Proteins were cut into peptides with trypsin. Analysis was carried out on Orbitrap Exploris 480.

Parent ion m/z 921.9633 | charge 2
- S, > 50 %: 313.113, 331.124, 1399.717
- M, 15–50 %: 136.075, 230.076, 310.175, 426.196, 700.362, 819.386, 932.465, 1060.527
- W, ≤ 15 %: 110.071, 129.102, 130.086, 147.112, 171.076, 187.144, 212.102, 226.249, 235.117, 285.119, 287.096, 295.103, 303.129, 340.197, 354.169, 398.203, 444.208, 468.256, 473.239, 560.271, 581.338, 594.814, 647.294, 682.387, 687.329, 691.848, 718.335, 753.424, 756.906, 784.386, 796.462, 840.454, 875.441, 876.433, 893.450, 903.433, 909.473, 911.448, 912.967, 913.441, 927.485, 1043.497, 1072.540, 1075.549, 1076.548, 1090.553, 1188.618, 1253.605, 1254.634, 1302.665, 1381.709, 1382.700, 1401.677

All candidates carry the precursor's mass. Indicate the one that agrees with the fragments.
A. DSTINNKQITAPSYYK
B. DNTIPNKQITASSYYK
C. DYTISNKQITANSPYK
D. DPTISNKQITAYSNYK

Candidate B. The matched b and y ions number 4 for A, 19 for B, 2 for C and 2 for D.

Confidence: almost certain, 99%
Explained peaks: y1 +K 147.112 | y2 +Y 310.175 | y3 +Y 473.239 | y4 +S 560.271 | y5 +S 647.294 | y6 +A 718.335 | y7 +T 819.386 | y8 +I 932.465 | y9 +Q 1060.527 | y10 +K 1188.618 | y10^2 594.814 | y11 +N 1302.665 | y12 +P 1399.717 | y12^2 700.362 | y13^2 +I 756.906 | b2 +DN 230.076 | b3 +T 331.124 | b4 +I 444.208 | b8 911.448 | y1-H2O 129.102 | y1-NH3 130.086 | y9-NH3 1043.497 | y12-H2O 1381.709 | y12-NH3 1382.700 | y12-NH3^2 691.848 | b3-H2O 313.113 | b4-H2O 426.196 | b8-H2O 893.450 | a3 303.129 | p-H2O^2 912.967 | p-NH3^2 913.441 | internal PN 212.102 | internal PNK 340.197 | internal PNKQ 468.256 | internal PNKQI 581.338 | internal PNKQIT 682.387 | imm. Y 136.075